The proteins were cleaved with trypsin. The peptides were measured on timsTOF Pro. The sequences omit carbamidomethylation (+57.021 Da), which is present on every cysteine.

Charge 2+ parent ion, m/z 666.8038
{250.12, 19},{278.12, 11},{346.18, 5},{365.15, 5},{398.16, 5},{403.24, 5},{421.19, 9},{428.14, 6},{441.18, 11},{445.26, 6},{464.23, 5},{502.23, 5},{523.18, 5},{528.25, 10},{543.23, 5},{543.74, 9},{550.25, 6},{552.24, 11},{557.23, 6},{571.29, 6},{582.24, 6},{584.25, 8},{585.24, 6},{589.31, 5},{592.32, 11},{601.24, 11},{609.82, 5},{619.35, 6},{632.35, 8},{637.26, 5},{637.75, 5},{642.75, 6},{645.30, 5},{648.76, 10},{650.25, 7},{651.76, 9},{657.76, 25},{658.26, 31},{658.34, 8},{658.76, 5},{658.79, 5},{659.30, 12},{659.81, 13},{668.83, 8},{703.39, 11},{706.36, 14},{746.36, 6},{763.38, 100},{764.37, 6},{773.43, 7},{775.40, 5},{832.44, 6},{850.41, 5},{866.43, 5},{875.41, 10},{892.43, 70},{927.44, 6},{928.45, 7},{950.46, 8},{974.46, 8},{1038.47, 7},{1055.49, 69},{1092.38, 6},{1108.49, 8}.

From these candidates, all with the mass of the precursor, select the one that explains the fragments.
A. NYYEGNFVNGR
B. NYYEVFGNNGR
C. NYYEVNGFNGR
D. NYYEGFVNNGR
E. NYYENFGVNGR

A, i.e. NYYEGNFVNGR. Count the b and y ions that match: 10 for A, 7 for B, 7 for C, 8 for D and 8 for E.

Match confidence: secure
Matched peaks: 346.18 = y3, 445.26 = y4, 592.32 = y5, 706.36 = y6, 763.38 = y7, 892.43 = y8, 1055.49 = y9, 528.25 = y9²⁺, 278.12 = b2, 441.18 = b3, 746.36 = y7-NH3, 875.41 = y8-NH3, 1038.47 = y9-NH3, 250.12 = a2